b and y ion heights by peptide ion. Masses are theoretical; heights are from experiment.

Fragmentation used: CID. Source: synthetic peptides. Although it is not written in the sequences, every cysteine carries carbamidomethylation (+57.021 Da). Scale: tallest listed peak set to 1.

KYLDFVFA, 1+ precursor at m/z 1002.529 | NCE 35
405.250,"0.05" b3
520.277,"0.14" b4
667.345,"0.14" b5
766.413,"1.00" b6
874.435,"0.01" y7
913.482,"0.82" b7

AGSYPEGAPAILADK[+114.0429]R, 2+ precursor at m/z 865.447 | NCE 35
379.161,"0.01" b4
417.257,"0.22" y2
532.284,"0.07" y3
563.322,"0.05" y10++
603.321,"0.14" y4
605.257,"0.03" b6
627.844,"0.01" y11++
662.278,"0.08" b7
676.370,"1.00" y12++
716.405,"0.25" y5
733.315,"0.16" b8
757.902,"0.11" y13++
778.391,"0.44" b15++
801.418,"0.07" y14++
829.489,"0.09" y6
830.368,"0.03" b9
900.526,"0.02" y7
901.405,"0.03" b10
997.579,"0.87" y8
1014.489,"0.10" b11
1068.616,"0.07" y9
1125.637,"0.15" y10
1127.573,"0.05" b12
1198.610,"0.03" b13
1254.680,"0.04" y11
1313.637,"0.09" b14
1351.733,"0.27" y12
1555.775,"0.02" b15

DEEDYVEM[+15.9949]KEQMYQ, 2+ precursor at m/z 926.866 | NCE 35
310.140,"0.23" y2
374.119,"0.04" b3
441.180,"0.14" y3
489.146,"0.09" b4
551.731,"0.05" y8++
569.239,"0.07" y4
601.265,"0.18" y9++
642.750,"0.04" b10++
652.210,"0.18" b5
682.797,"0.04" y10++
698.281,"0.07" y5
706.780,"0.28" b11++
740.310,"0.05" y11++
751.278,"0.40" b6
772.300,"0.47" b12++
804.831,"0.07" y12++
826.376,"0.23" y6
853.832,"1.00" b13++
869.353,"0.04" y13++
880.321,"0.18" b7
973.412,"0.23" y7
1027.356,"0.19" b8
1102.454,"0.60" y8
1155.451,"0.07" b9
1201.523,"0.26" y9
1284.494,"0.21" b10
1364.586,"0.07" y10
1412.552,"0.39" b11
1479.613,"0.05" y11
1543.593,"0.70" b12
1706.656,"0.32" b13

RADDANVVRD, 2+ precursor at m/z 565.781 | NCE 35
228.146,"0.04" b2
290.146,"0.03" y2
343.172,"0.27" b3
371.678,"0.06" b7++
389.214,"0.03" y3
452.212,"0.03" y8++
458.199,"0.81" b4
488.283,"0.14" y4
499.262,"0.50" b9++
529.237,"0.10" b5
602.326,"0.05" y5
643.279,"0.13" b6
673.363,"1.00" y6
742.348,"0.17" b7
788.390,"0.32" y7
841.416,"0.15" b8
903.417,"0.05" y8
974.454,"0.06" y9

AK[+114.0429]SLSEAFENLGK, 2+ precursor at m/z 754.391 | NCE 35
314.182,"0.25" b2
317.218,"0.13" y3
354.190,"0.01" y6++
365.690,"0.03" b6++
389.708,"0.01" y7++
401.214,"0.11" b3
431.261,"0.15" y4
454.230,"0.02" y8++
474.743,"0.01" b8++
497.746,"0.03" y9++
514.298,"0.49" b4
539.264,"0.01" b9++
554.288,"0.03" y10++
560.304,"0.19" y5
596.286,"0.03" b10++
597.804,"0.04" y11++
601.330,"0.11" b5
652.828,"0.07" b11++
681.338,"0.03" b12++
707.372,"0.24" y6
718.873,"0.19" y12++
730.373,"0.16" b6
778.409,"0.31" y7
801.410,"0.17" b7
907.452,"0.25" y8
948.479,"0.18" b8
994.484,"0.54" y9
1077.521,"0.13" b9
1107.568,"0.32" y10
1191.564,"0.17" b10
1194.600,"1.00" y11
1304.648,"0.15" b11
1361.670,"0.05" b12

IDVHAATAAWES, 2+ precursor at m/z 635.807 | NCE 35
235.092,"0.04" y2
421.172,"0.12" y3
465.246,"0.02" b4
492.209,"0.05" y4
518.764,"0.17" b10++
521.751,"0.01" y10++
536.283,"0.03" b5
563.246,"0.03" y5
583.285,"1.00" b11++
607.320,"0.13" b6
664.294,"0.04" y6
708.367,"0.06" b7
735.331,"0.01" y7
779.405,"0.14" b8
850.442,"0.42" b9
1036.521,"0.38" b10